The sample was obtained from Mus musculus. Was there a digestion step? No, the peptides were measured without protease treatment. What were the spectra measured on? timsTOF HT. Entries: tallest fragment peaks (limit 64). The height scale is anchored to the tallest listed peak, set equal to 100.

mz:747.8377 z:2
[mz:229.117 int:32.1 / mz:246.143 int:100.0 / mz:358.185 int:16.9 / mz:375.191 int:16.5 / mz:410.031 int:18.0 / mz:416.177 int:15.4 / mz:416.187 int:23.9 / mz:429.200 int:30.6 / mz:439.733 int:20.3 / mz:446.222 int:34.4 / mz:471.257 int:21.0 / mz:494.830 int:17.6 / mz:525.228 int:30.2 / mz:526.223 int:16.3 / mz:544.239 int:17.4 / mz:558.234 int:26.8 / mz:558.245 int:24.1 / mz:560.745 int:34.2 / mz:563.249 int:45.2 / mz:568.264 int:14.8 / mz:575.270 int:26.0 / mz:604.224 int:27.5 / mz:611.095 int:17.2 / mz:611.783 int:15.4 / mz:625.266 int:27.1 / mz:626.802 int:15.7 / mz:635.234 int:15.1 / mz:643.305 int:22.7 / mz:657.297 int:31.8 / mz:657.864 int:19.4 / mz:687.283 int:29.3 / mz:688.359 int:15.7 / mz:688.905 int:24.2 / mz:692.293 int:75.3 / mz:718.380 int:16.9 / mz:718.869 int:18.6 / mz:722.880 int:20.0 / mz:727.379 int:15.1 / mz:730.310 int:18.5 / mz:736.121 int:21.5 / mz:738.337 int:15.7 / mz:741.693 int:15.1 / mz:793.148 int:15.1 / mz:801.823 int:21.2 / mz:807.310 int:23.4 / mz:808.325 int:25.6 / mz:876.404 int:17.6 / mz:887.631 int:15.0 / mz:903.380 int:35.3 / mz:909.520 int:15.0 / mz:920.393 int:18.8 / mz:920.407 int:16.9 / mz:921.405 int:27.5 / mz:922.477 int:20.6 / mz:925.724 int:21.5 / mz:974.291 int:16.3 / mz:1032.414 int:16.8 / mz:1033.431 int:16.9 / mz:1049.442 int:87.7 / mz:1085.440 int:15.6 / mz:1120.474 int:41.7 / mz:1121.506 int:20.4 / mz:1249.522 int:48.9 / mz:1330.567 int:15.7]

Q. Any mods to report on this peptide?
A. No modifications to list.

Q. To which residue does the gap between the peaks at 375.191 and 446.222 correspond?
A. Between the peaks lies a gap of 71.031, matching alanine (A), for which the residue mass is 71.037.

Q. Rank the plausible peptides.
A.
* ATENFEDLEAEVQ (confident)

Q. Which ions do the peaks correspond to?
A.
m/z 246.143: y2
m/z 375.191: y3
m/z 446.222: y4
m/z 575.270: y5
m/z 688.359: y6
m/z 416.177: b4
m/z 563.249: b5
m/z 692.293: b6
m/z 807.310: b7
m/z 920.393: b8
m/z 1049.442: b9
m/z 1120.474: b10
m/z 1249.522: b11
m/z 229.117: y2-17
m/z 429.200: y4-17
m/z 558.245: y5-17
m/z 903.380: b8-17
m/z 1032.414: b9-17
m/z 1330.567: b12-18